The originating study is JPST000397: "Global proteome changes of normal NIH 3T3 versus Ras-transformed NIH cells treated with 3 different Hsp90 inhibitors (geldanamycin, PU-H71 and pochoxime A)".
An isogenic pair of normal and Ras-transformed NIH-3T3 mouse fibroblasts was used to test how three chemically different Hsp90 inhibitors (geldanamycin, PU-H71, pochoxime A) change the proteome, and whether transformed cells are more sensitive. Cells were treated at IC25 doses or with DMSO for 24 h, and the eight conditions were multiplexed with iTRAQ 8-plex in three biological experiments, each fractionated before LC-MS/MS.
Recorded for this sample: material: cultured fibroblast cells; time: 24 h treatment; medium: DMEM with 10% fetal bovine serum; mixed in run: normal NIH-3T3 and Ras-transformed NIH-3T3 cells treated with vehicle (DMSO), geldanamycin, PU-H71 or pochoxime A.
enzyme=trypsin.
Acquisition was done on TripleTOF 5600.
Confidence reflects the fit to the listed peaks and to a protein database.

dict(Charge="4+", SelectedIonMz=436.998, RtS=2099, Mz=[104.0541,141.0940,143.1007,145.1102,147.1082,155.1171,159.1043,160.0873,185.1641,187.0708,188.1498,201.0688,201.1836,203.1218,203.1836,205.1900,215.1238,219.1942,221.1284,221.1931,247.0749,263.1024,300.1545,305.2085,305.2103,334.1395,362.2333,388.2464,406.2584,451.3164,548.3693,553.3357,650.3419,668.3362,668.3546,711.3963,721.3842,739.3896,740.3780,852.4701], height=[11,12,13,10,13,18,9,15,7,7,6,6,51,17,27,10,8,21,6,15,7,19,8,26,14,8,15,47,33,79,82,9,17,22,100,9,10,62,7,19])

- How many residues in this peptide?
  A total of 10 residues.

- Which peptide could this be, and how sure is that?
  [iTRAQ8plex]-TFDAIVMDPK[iTRAQ8plex] (99%)

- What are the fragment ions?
  imm. M at 104.0541, int DA at 187.0708, int MD at 247.0749, int FD at 263.1024, int DAI at 300.1545, intact tag at 305.2103, int FDA at 334.1395, b1 at 406.2584, y1 at 451.3164, y2 at 548.3693, b3-H2O at 650.3419, b3 at 668.3546, a4 at 711.3963, b4-H2O at 721.3842, b4 at 739.3896, b5 at 852.4701

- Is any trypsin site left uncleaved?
  None.